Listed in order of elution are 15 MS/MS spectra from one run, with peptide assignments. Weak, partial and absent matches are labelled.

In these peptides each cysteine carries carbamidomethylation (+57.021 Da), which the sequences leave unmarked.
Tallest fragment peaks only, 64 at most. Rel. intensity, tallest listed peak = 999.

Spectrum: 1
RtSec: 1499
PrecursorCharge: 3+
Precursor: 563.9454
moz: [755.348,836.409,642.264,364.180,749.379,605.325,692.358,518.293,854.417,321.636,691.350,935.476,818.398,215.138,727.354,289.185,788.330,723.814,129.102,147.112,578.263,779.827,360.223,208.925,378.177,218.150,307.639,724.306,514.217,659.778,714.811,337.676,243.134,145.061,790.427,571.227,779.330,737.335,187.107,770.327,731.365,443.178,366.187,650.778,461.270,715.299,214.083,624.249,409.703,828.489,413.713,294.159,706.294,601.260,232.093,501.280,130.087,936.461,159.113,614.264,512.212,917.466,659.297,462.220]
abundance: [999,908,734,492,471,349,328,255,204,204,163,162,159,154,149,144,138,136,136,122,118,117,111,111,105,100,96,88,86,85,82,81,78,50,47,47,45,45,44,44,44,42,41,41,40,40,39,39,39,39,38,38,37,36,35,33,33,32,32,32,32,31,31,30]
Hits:
- TM(ox)GHAGAIVSGSSGTAAAK | 0.99
PTMs: oxidation on M2; Monoisotopic mass: 1688.8152 Da
Peak assignments: 755.35 -> b8 | 836.41 -> y10 | 642.26 -> b7 | 749.38 -> y9 | 605.33 -> y7 | 692.36 -> y8 | 518.29 -> y6 | 854.42 -> b9 | 321.64 -> b7^2 | 691.35 -> b8-64 | 935.48 -> y11 | 818.40 -> y10-18 | 727.35 -> a8 | 289.19 -> y3 | 129.10 -> y1-18 | 147.11 -> y1 | 578.26 -> b7-64 | 360.22 -> y4 | 378.18 -> b8^2 | 218.15 -> y2 | 337.68 -> y8-18^2 | 145.06 -> internal-SG | 571.23 -> b6 | 737.34 -> b8-18 | 187.11 -> internal-VS | 731.37 -> y9-18 | 366.19 -> y9-18^2 | 461.27 -> y5 | 214.08 -> internal-SGS-18 | 624.25 -> b7-18 | 409.70 -> y10-18^2 | 294.16 -> y7-18^2 | 232.09 -> internal-SGS | 130.09 -> y1-17 | 159.11 -> internal-VS-28 | 917.47 -> y11-18 | 462.22 -> b10-18^2

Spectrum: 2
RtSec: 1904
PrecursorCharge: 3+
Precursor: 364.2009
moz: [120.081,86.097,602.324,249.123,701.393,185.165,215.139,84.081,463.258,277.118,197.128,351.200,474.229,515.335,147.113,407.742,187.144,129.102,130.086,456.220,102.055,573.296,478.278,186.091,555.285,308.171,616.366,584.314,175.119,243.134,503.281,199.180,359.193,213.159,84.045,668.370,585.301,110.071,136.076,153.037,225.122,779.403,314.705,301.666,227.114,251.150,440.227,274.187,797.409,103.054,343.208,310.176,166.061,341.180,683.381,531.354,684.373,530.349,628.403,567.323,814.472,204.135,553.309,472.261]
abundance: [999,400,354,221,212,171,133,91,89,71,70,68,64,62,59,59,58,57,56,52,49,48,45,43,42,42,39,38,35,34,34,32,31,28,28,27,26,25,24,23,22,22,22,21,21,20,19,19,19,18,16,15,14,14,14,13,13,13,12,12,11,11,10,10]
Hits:
- FELVSRPDK | 0.99
PTMs: none; Monoisotopic mass: 1089.5819 Da
Peak assignments: 120.08 -> immonium F | 86.10 -> immonium L/I | 602.32 -> y5 | 249.12 -> a2 | 701.39 -> y6 | 185.17 -> internal-LV-28 | 215.14 -> internal-EL-28 | 84.08 -> immonium K-17 | 463.26 -> y8-18^2 | 277.12 -> b2 | 351.20 -> y6^2 | 147.11 -> y1 | 407.74 -> y7^2 | 129.10 -> y1-18 | 130.09 -> y1-17 | 456.22 -> internal-SRPD | 102.06 -> immonium E | 584.31 -> y5-18 | 243.13 -> internal-EL | 359.19 -> y3 | 213.16 -> internal-LV | 84.05 -> immonium E-18 | 585.30 -> y5-17 | 225.12 -> internal-EL-18 | 301.67 -> y5^2 | 343.21 -> internal-VSR | 341.18 -> y3-18 | 683.38 -> y6-18 | 684.37 -> y6-17 | 814.47 -> y7 | 472.26 -> y8^2

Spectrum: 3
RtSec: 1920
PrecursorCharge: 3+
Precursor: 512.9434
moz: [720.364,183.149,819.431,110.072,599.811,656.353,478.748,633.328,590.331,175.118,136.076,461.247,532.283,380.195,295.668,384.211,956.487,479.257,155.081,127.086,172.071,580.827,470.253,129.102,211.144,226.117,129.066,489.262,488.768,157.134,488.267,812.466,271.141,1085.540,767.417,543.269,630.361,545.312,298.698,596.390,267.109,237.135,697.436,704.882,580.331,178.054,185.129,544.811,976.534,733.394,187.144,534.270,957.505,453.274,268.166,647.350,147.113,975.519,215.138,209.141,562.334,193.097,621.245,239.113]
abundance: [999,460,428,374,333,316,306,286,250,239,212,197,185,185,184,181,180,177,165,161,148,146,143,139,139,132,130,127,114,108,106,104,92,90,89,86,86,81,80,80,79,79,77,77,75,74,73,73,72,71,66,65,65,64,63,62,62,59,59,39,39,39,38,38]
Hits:
- AGPILEHVSTANTAR | 0.99
PTMs: none; Monoisotopic mass: 1535.8056 Da
Peak assignments: 720.36 -> y7 | 183.15 -> internal-PI-28 | 819.43 -> y8 | 110.07 -> immonium H | 599.81 -> y11^2 | 656.35 -> y12^2 | 478.75 -> y9^2 | 633.33 -> y6 | 590.33 -> internal-PILEH | 175.12 -> y1 | 461.25 -> y4 | 532.28 -> y5 | 380.20 -> internal-LEH | 956.49 -> y9 | 155.08 -> internal-GP | 127.09 -> internal-GP-28 | 470.25 -> y13^3 | 211.14 -> internal-PI | 226.12 -> b3 | 129.07 -> b2 | 489.26 -> y14^3 | 1085.54 -> y10 | 543.27 -> y10^2 | 267.11 -> internal-EH | 237.14 -> internal-HV | 704.88 -> y13^2 | 733.39 -> y14^2 | 534.27 -> y10-18^2 | 268.17 -> internal-GPI | 647.35 -> y12-18^2 | 209.14 -> internal-HV-28 | 239.11 -> internal-EH-28

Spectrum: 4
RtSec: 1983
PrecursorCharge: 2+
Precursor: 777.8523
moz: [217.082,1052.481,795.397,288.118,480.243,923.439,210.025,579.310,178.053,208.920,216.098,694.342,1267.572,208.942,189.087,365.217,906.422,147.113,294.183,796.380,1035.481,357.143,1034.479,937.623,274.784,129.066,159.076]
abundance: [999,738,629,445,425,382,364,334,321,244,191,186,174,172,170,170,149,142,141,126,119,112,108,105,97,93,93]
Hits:
- TDASQEQTDVDAFK | 0.99
PTMs: none; Monoisotopic mass: 1553.6845 Da
Peak assignments: 217.08 -> b2 | 1052.48 -> y9 | 795.40 -> y7 | 288.12 -> b3 | 480.24 -> y4 | 923.44 -> y8 | 579.31 -> y5 | 216.10 -> internal-SQ | 694.34 -> y6 | 1267.57 -> y11 | 189.09 -> a2 | 365.22 -> y3 | 906.42 -> y8-17 | 147.11 -> y1 | 294.18 -> y2 | 1035.48 -> y9-17 | 357.14 -> b4-18 | 1034.48 -> y9-18 | 159.08 -> internal-AS

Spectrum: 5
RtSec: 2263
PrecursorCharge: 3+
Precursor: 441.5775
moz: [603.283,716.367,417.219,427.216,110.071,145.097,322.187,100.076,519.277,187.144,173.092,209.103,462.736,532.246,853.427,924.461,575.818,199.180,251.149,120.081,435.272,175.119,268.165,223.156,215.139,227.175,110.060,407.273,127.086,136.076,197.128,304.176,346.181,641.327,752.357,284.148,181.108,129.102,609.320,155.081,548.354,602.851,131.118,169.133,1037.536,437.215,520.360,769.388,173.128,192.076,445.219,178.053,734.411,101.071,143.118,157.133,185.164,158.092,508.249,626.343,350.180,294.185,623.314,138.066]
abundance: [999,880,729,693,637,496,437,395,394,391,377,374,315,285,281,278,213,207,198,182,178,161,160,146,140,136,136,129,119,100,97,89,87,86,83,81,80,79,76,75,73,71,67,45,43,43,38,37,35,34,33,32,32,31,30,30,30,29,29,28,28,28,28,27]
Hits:
- ATILAHLADAGNR | 0.99
PTMs: none; Monoisotopic mass: 1321.7102 Da
Peak assignments: 603.28 -> y6 | 716.37 -> y7 | 417.22 -> y4 | 427.22 -> y8^2 | 110.07 -> immonium H | 145.10 -> a2 | 322.19 -> internal-LAH | 519.28 -> y10^2 | 187.14 -> internal-TI-28 | 173.09 -> b2 | 209.10 -> internal-AH | 462.74 -> y9^2 | 532.25 -> y5 | 853.43 -> y8 | 924.46 -> y9 | 575.82 -> y11^2 | 199.18 -> internal-IL-28 | 251.15 -> internal-HL | 435.27 -> internal-ILAH | 175.12 -> y1 | 268.17 -> b3-18 | 223.16 -> internal-HL-28 | 215.14 -> internal-TI | 227.18 -> internal-IL | 197.13 -> internal-TI-18 | 346.18 -> y3 | 181.11 -> internal-AH-28 | 155.08 -> b2-18 | 437.22 -> internal-HLAD | 158.09 -> y1-17 | 626.34 -> y12^2

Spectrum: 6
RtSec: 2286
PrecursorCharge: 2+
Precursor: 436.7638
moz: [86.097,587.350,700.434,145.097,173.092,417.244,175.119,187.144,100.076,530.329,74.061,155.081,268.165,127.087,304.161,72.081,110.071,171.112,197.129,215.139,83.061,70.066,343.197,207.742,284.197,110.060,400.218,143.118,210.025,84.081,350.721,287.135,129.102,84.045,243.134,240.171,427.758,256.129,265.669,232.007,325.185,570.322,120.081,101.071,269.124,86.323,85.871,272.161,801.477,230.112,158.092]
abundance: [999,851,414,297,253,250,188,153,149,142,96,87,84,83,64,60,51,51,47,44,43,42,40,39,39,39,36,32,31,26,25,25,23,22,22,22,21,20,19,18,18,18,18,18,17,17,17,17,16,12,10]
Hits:
- ATLGILER | 0.99
PTMs: none; Monoisotopic mass: 871.5127 Da
Peak assignments: 86.10 -> immonium L/I | 587.35 -> y5 | 700.43 -> y6 | 145.10 -> a2 | 173.09 -> b2 | 417.24 -> y3 | 175.12 -> y1 | 187.14 -> internal-TL-28 | 530.33 -> y4 | 74.06 -> immonium T | 155.08 -> b2-18 | 268.17 -> b3-18 | 304.16 -> y2 | 171.11 -> internal-LG | 197.13 -> internal-TL-18 | 215.14 -> internal-TL | 343.20 -> b4 | 284.20 -> internal-LGI | 400.22 -> y3-17 | 143.12 -> internal-LG-28 | 350.72 -> y6^2 | 287.14 -> y2-17 | 84.05 -> immonium E-18 | 243.13 -> internal-LE | 427.76 -> parent-18^2 | 265.67 -> y4^2 | 325.19 -> b4-18 | 570.32 -> y5-17 | 272.16 -> internal-TLG | 801.48 -> y7 | 158.09 -> y1-17

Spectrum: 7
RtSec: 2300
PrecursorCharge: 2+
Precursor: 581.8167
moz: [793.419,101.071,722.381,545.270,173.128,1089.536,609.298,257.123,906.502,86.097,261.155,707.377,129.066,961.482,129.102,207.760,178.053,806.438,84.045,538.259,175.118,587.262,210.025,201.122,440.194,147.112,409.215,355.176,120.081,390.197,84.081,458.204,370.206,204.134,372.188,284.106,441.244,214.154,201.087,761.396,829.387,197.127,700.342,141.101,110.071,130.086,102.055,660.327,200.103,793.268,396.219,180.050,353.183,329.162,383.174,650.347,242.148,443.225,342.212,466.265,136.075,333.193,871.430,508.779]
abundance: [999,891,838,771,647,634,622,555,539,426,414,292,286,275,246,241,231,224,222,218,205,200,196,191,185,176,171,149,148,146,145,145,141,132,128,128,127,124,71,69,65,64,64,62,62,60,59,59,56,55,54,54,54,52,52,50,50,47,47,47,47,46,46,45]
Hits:
- GAQLALAEAYR | 0.99
PTMs: none; Monoisotopic mass: 1161.6142 Da
Peak assignments: 793.42 -> y7 | 101.07 -> a2 | 722.38 -> y6 | 609.30 -> y5 | 257.12 -> b3 | 906.50 -> y8 | 86.10 -> immonium L/I | 129.07 -> b2 | 84.05 -> immonium E-18 | 538.26 -> y4 | 175.12 -> y1 | 409.22 -> y3 | 370.21 -> b4 | 441.24 -> b5 | 214.15 -> internal-QL-28 | 201.09 -> internal-AE | 102.06 -> immonium E | 200.10 -> internal-AQ | 353.18 -> b4-17 | 242.15 -> internal-QL | 342.21 -> a4 | 136.08 -> immonium Y | 508.78 -> y9-18^2

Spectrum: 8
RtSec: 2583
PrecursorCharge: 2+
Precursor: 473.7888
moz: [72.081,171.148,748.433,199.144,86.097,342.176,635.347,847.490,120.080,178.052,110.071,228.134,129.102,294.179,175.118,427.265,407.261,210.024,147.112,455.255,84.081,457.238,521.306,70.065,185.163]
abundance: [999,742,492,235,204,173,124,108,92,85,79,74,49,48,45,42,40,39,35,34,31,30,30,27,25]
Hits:
- VVLNNLFK | 0.99
PTMs: none; Monoisotopic mass: 945.5648 Da
Peak assignments: 72.08 -> immonium V | 171.15 -> a2 | 748.43 -> y6 | 199.14 -> b2 | 86.10 -> immonium L/I | 342.18 -> internal-LNN | 635.35 -> y5 | 847.49 -> y7 | 120.08 -> immonium F | 228.13 -> internal-LN | 129.10 -> y1-18 | 294.18 -> y2 | 407.26 -> y3 | 147.11 -> y1 | 84.08 -> immonium K-17 | 521.31 -> y4

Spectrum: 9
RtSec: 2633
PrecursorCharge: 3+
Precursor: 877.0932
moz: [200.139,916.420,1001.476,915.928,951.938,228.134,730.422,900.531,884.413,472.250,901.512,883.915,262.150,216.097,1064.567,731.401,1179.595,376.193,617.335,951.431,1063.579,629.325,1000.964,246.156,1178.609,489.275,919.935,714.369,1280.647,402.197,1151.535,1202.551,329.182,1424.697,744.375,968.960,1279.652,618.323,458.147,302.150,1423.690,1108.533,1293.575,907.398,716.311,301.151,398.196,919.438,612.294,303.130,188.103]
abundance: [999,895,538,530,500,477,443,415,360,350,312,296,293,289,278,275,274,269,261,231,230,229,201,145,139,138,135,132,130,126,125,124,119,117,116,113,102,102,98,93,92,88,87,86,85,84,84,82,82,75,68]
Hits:
- NITSNVVAPGFVHTDM(ox)TDELPEAR | 0.90
PTMs: oxidation on M16; Monoisotopic mass: 2628.2490 Da
Peak assignments: 200.14 -> a2 | 915.93 -> y16^2 | 951.94 -> y17^2 13C | 228.13 -> b2 | 884.41 -> y16-64^2 13C | 472.25 -> y4 | 883.92 -> y16-64^2 | 951.43 -> y17^2 | 629.33 -> b6 | 1000.96 -> y18^2 | 246.16 -> y2 | 919.94 -> y17-64^2 13C | 714.37 -> y6 | 402.20 -> internal-TSNV | 329.18 -> b3 | 302.15 -> internal-PGF | 1293.58 -> y11 | 907.40 -> y16-17^2 | 301.15 -> internal-SNV | 919.44 -> y17-64^2 | 612.29 -> b6-17 | 303.13 -> internal-TSN | 188.10 -> y3^2
Looks chimeric with: NTDGSTDYGILQINSR, charge 2, m/z 877.42; its peaks: 216.10 -> b2 | 262.15 -> y2 | 376.19 -> y3 | 489.28 -> y4 | 617.34 -> y5 | 730.42 -> y6 | 900.53 -> y8 | 1178.61 -> y10

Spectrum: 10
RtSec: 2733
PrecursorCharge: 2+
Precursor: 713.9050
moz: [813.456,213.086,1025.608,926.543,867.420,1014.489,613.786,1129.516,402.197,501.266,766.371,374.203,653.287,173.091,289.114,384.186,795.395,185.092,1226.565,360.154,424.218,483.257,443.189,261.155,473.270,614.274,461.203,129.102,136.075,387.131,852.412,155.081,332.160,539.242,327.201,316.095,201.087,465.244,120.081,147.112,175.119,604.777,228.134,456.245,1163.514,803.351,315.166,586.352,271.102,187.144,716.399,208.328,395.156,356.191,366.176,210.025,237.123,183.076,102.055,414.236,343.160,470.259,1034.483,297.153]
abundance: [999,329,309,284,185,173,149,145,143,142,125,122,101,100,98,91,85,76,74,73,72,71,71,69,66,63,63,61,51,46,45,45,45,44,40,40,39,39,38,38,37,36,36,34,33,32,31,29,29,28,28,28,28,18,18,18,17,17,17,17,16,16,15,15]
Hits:
- SSGGIVIPATAQVAR | 0.90
PTMs: none; Monoisotopic mass: 1425.7940 Da
Peak assignments: 813.46 -> y8 | 1025.61 -> y10 | 926.54 -> y9 | 402.20 -> b5 | 501.27 -> b6 | 374.20 -> a5 | 173.09 -> internal-AT | 289.11 -> b4 | 384.19 -> b5-18 | 483.26 -> b6-18 | 473.27 -> a6 | 155.08 -> internal-AT-18 | 327.20 -> internal-GGIV | 175.12 -> y1 | 228.13 -> internal-QV | 315.17 -> internal-SGGI | 271.10 -> b4-18 | 716.40 -> y7

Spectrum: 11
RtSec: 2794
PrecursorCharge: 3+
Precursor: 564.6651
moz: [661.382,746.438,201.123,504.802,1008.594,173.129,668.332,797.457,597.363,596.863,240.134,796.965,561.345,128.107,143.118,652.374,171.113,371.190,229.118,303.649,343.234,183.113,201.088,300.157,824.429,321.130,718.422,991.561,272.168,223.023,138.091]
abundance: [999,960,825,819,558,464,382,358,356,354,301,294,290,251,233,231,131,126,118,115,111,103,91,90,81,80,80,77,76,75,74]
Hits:
- VTGIEAIPLAELGRPR | 0.90
PTMs: none; Monoisotopic mass: 1690.9730 Da
Peak assignments: 661.38 -> y12^2 | 746.44 -> y14^2 | 201.12 -> b2 | 504.80 -> y9^2 | 1008.59 -> y9 | 173.13 -> a2 | 597.36 -> y11^2 13C | 596.86 -> y11^2 | 240.13 -> b3-18 | 796.97 -> y15^2 | 561.35 -> y10^2 | 143.12 -> internal-GI-28 | 652.37 -> y12-18^2 | 171.11 -> internal-GI | 371.19 -> internal-GIEA | 183.11 -> b2-18 | 201.09 -> internal-EA | 300.16 -> internal-GIE | 991.56 -> y9-17 | 272.17 -> y2

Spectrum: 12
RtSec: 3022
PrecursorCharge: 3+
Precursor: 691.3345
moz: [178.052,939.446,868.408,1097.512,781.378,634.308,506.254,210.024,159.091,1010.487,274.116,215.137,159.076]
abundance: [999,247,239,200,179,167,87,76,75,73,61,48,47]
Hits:
- ASLTTDSWLSAASFQETTR | 0.90
PTMs: none; Monoisotopic mass: 2070.9858 Da
Peak assignments: 939.45 -> y8 | 868.41 -> y7 | 1097.51 -> y10 | 781.38 -> y6 | 634.31 -> y5 | 506.25 -> y4 | 159.09 -> immonium W | 1010.49 -> y9 | 274.12 -> internal-SW | 215.14 -> internal-LT | 159.08 -> b2

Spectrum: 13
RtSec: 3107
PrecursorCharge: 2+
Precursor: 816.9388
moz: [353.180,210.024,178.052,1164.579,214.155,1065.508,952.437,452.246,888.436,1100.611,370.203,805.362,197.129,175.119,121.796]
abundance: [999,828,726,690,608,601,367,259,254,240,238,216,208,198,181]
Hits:
- QLQVVLFDELGM(ox)PK | 0.90
PTMs: oxidation on M12; Monoisotopic mass: 1631.8593 Da
Peak assignments: 353.18 -> b3-17 | 1164.58 -> y10 | 214.16 -> a2 | 1065.51 -> y9 | 952.44 -> y8 | 452.25 -> b4-17 | 888.44 -> y8-64 | 370.20 -> b3 | 805.36 -> y7

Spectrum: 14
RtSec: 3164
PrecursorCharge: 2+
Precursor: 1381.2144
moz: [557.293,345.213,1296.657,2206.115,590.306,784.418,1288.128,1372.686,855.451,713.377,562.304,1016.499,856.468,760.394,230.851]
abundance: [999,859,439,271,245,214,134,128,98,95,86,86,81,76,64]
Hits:
- GLPQGHGLNAATGVYEDLLAAGVPDPTK | 0.60
- none of these | 0.40
Peak assignments: 557.29 -> y5 | 345.21 -> y3 | 590.31 -> b6 | 784.42 -> y8 | 1372.69 -> parent-17^2 | 855.45 -> y9 | 713.38 -> y7 | 1016.50 -> b21-17^2

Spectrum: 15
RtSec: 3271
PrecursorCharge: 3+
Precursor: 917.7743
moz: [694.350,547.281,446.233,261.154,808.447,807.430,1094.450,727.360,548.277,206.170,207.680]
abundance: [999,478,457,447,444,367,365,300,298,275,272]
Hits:
- QPINDWDNQLGGTTFEQIFTANGGK | 0.60
- none of these | 0.40
Peak assignments: 694.35 -> y7 | 547.28 -> y6 | 446.23 -> y5 | 261.15 -> y3 | 807.43 -> y8 | 1094.45 -> b9-17

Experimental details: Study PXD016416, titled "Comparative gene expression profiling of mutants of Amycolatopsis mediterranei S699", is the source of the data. Sample species: Amycolatopsis mediterranei S699. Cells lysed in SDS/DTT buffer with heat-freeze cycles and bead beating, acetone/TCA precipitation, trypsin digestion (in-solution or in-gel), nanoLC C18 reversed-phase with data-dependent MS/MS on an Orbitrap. Sample conditions: material: cells. The proteins had been digested by trypsin. Instrument | Q Exactive.